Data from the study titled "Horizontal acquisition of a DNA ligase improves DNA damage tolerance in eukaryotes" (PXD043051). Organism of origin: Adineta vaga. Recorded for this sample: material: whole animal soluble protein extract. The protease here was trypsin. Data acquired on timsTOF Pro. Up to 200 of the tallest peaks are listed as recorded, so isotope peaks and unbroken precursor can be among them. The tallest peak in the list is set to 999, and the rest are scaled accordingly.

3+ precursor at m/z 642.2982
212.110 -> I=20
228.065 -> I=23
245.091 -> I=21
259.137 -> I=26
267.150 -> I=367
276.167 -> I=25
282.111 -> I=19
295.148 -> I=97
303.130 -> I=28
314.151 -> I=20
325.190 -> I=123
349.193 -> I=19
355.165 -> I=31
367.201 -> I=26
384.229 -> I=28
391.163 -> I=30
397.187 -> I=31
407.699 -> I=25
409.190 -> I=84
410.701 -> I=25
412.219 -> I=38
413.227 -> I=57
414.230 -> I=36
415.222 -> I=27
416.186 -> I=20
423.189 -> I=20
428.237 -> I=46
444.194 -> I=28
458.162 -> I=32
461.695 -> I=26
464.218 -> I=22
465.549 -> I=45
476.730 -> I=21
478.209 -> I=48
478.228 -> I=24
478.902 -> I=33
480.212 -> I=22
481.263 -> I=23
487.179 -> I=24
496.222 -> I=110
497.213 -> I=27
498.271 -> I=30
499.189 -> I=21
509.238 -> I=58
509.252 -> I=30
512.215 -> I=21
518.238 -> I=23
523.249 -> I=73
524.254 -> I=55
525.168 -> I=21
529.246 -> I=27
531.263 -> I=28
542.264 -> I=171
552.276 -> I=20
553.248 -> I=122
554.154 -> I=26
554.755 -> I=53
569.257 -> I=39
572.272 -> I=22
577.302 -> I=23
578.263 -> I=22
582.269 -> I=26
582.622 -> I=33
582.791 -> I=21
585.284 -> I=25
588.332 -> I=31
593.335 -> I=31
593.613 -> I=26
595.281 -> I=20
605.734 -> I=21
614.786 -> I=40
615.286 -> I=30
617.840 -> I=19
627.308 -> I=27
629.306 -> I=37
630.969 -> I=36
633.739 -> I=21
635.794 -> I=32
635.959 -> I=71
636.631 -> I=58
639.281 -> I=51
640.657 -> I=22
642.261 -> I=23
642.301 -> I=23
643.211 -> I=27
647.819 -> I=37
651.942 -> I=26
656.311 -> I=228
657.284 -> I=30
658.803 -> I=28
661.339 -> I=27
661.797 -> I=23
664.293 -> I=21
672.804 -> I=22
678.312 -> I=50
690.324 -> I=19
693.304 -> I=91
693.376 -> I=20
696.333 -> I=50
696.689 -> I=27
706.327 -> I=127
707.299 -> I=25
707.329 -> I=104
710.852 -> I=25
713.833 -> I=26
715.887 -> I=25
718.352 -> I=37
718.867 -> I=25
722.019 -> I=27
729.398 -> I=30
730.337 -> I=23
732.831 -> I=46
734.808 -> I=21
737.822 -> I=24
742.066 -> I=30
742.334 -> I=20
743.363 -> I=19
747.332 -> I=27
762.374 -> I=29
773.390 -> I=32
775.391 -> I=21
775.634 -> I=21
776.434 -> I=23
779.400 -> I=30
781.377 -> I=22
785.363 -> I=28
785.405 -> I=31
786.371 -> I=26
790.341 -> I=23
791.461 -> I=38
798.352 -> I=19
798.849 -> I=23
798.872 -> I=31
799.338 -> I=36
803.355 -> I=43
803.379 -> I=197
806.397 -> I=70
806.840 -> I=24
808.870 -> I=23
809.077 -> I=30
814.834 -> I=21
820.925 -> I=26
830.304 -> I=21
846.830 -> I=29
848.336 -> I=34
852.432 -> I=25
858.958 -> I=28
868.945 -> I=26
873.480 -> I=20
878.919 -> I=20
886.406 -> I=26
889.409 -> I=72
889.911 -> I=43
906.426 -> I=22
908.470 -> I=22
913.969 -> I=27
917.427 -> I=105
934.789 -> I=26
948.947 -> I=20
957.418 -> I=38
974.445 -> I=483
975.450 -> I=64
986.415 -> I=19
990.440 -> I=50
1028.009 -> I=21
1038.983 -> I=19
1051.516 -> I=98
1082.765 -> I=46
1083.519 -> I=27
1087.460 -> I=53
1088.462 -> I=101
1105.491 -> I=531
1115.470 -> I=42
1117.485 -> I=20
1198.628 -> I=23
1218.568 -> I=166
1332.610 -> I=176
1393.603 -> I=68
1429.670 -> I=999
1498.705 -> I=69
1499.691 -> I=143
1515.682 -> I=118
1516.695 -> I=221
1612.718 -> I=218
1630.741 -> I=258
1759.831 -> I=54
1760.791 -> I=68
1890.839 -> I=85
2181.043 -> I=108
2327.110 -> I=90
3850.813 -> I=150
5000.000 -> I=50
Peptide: FFNSPNIMGNFNEHTR 99%
Elemental formula: C85H121N25O25S | Monoisotopic mass: 1923.8686 Da | Bonds covered: 14 of 15 | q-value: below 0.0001 | Protein: MAP kinase-activating death domain protein (BJG266_LOCUS6819, A0A815HA34) | Residues: 468-483 | Order taken from the database: T15-R16
Matched peaks: 259.137 = y2-NH3, 267.150 = a2, 276.167 = y2, 295.148 = b2, 325.190 = int(PNI), 391.163 = int(FNE), 409.190 = b3, 412.219 = int(SPNI), 413.227 = y3, 478.209 = b4-H2O, 496.222 = b4, 524.254 = y4-H2O, 542.264 = y4, 553.248 = y9^2+, 636.631 = parent-NH3^3+, 639.281 = y5-NH3, 642.301 = parent^3+, 656.311 = y5, 706.327 = y12-H2O^2+, 785.363 = y6-H2O, 786.371 = y6-H2O 13C, 803.379 = y6, 889.409 = y15^2+, 889.911 = y15^2+ 13C, 917.427 = y7, 957.418 = y8-NH3, 974.445 = y8, 975.450 = y8 13C, 990.440 = b9-H2O, 1087.460 = y9-H2O, 1088.462 = y9-NH3, 1105.491 = y9, 1218.568 = y10, 1332.610 = y11, 1429.670 = y12, 1498.705 = y13-H2O, 1499.691 = y13-NH3, 1516.695 = y13, 1612.718 = y14-H2O, 1630.741 = y14, 1760.791 = y15-NH3